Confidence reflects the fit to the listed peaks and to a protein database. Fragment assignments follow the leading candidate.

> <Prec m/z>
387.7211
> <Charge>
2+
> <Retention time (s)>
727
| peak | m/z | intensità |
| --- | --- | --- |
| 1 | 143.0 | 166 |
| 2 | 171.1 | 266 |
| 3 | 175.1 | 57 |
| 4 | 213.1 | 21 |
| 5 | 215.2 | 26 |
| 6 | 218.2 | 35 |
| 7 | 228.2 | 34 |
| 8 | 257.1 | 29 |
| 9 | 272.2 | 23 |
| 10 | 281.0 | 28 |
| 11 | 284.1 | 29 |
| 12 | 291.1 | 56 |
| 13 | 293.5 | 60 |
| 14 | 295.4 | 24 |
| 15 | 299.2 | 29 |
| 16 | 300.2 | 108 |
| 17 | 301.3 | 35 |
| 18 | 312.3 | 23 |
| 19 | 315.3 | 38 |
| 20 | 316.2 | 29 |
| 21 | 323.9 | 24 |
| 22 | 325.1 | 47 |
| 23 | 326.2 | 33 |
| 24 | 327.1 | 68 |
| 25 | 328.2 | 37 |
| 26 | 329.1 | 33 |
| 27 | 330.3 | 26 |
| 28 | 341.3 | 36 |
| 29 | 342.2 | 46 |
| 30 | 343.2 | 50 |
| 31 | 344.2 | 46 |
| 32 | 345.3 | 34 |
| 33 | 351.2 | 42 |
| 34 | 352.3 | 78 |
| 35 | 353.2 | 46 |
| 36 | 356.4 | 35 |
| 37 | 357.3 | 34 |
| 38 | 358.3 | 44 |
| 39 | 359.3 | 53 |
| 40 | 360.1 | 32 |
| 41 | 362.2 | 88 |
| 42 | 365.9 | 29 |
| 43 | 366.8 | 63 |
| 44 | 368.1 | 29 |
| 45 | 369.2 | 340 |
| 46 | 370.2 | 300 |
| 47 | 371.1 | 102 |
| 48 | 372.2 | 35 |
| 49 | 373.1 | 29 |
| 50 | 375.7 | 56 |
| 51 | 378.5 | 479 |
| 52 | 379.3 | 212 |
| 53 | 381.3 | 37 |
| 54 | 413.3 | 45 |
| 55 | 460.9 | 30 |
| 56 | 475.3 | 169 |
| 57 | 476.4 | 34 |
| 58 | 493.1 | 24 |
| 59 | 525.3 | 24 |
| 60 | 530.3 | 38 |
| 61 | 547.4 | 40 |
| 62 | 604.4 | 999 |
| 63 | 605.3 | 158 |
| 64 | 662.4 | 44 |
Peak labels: 143.0 (a2), 171.1 (b2), 272.2 (a3), 291.1 (y3), 300.2 (b3), 362.2 (y4), 378.5 (precursor-H2O 2+), 413.3 (b4), 475.3 (y5), 476.4 (y5 13C), 604.4 (y6), 605.3 (y6 13C)
Sequences that fit:
1. AVEIASGK 0.99
Theoretical neutral mass: 773.4283 Da
Error: -0.9 ppm
Intensity explained: 48%
Cleavages seen: 4 of 7
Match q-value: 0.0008
Observed mass: 773.428 Da

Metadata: The sample: run type: fraction series; organism: Methanosaeta and Candidatus Velamenicoccus archaeovorus (enrichment culture); material: cells; medium: methanogenic medium with limonene as carbon source; fraction: gel slice 01. The enzyme used for digestion was trypsin. The peptide ions were fragmented by CID; the mass spectrometer was LTQ Orbitrap Velos. Low-resolution MS/MS; allow 0.5 m/z on fragment masses.